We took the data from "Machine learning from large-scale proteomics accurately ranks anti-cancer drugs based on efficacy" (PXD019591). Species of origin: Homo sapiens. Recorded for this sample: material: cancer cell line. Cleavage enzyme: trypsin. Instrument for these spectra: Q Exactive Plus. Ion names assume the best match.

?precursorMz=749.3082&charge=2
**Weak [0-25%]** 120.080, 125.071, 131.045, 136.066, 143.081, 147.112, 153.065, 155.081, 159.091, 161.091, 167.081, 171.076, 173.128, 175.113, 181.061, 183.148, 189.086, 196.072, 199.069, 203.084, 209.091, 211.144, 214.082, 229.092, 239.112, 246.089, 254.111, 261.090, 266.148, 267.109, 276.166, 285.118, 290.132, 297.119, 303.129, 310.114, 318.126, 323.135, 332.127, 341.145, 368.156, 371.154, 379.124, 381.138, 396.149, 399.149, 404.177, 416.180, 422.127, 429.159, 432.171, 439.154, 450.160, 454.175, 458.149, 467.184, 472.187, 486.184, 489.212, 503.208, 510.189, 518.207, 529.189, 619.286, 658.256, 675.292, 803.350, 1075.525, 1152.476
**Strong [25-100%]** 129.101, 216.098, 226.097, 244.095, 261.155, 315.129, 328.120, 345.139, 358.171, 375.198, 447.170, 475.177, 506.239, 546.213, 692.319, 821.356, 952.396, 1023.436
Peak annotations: y1 147.112 | y2 261.155 | y3 375.198 | y4 506.239 | y5 692.319 | y6 821.356 | y7 952.396 | y8 1023.436 | y9 1152.476 | b1 131.045 | b4 475.177 | b5 546.213 | y1-18 129.101 | y3-17 358.171 | y4-17 489.212 | y5-17 675.292 | y6-18 803.350 | b2-18 214.082 | b4-17 458.149 | b5-17 529.189 | int. AM 203.084 | int. TN 216.098 | int. NN 229.092 | int. MN 246.089 | int. ME 261.090 | int. WM-28 290.132 | int. NEA-18 297.119 | int. NEA 315.129 | int. WM 318.126 | int. EAM 332.127 | int. TNE 345.139 | int. TNEA 416.180 | int. MEW-18 429.159 | int. WMN 432.171 | int. MEW 447.170 | int. AMEW 518.207 | imm. W 159.091
Proposed peptide: [Carbamyl]-STNEAMEWMNNK
Conf.: strong
Modifications: carbamylation on the N-terminus; Formula: C60H92N18O23S2; Protein: Heat shock 70 kDa protein 4 (HSPA4, P34932); Precursor neutral mass: 1496.602 Da; Order not fixed by the main ion series: T2-N3